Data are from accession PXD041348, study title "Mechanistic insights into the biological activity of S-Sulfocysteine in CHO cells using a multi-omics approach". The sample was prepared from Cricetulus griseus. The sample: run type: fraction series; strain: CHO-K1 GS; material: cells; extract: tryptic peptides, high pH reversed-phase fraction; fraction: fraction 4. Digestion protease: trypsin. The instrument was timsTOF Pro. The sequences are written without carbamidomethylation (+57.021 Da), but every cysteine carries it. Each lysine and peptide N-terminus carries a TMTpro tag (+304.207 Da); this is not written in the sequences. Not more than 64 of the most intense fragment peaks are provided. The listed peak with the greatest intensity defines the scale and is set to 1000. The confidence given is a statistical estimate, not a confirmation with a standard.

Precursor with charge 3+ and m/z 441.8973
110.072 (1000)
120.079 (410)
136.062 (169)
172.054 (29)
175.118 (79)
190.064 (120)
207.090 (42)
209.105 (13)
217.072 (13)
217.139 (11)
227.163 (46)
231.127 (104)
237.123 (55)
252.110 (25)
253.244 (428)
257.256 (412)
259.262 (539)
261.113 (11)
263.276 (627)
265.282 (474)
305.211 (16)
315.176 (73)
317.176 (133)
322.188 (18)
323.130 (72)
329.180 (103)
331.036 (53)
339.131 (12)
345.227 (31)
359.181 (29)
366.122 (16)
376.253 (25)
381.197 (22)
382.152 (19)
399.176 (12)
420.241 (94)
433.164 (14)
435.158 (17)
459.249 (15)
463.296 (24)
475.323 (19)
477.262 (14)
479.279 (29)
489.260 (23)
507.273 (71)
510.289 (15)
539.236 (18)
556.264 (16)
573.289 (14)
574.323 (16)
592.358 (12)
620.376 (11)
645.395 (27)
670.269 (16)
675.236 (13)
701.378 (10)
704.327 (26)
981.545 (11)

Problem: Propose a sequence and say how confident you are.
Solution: DSIMNHFR 99%

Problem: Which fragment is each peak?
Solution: 110.07 is immonium H | 120.08 is immonium F | 175.12 is y1 | 322.19 is y2 | 399.18 is int. NHF | 420.24 is b1 | 459.25 is y3 | 479.28 is a2 | 489.26 is b2-18 | 507.27 is b2 | 556.26 is y4-17 | 573.29 is y4 | 592.36 is a3 | 704.33 is y5

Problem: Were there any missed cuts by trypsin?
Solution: It has none.

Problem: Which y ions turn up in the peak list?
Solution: y1, y2, y3, y4 and y5.

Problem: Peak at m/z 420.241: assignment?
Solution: The peak at m/z 420.241 is the ion b1, which here means the first residue (D), charge 1+.